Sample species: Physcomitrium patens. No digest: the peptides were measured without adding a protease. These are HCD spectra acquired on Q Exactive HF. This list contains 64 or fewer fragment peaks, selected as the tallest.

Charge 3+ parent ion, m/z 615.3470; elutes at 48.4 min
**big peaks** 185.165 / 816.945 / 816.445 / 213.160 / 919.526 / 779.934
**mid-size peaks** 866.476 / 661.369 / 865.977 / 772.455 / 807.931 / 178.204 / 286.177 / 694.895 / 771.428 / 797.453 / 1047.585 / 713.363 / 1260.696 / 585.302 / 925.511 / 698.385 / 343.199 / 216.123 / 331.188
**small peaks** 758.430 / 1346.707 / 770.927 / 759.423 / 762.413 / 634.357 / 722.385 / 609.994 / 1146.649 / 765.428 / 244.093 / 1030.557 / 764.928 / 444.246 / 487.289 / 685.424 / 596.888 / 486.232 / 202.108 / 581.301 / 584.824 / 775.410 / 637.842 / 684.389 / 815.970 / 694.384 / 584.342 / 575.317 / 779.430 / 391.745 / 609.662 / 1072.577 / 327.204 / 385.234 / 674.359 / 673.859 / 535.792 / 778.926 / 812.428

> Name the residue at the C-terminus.
G, glycine.

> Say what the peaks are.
{"286.177": "y(3) +PLG", "343.199": "y(4) +G", "444.246": "y(5) +T", "685.424": "y(7) +KL", "772.455": "y(8) +S", "919.526": "y(9) +F", "1047.585": "y(10) +Q", "1146.649": "y(11) +V", "1260.696": "y(12) +N", "694.895": "y(13)²⁺ +K", "759.423": "y(14)²⁺ +E", "816.445": "y(15)²⁺ +N", "865.977": "y(16)²⁺ +V", "213.160": "b(2) +IV", "327.204": "b(3) +N", "584.342": "b(5) +EK", "698.385": "b(6) +N", "797.453": "b(7) +V", "925.511": "b(8) +Q", "1072.577": "b(9) +F", "779.934": "b(14)²⁺", "1030.557": "y(10)-NH3", "807.931": "y(15)-NH3²⁺", "770.927": "b(14)-H2O²⁺", "771.428": "b(14)-NH3²⁺", "185.165": "a(2)", "244.093": "int NE", "486.232": "int NEKN", "816.945": "y(15)²⁺+i", "866.476": "y(16)²⁺+i"}

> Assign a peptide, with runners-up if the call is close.
IVNEKNVQFSKLTGPLG 99%

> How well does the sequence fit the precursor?
The m/z calculates to 615.3474, so the error is -0.6 ppm.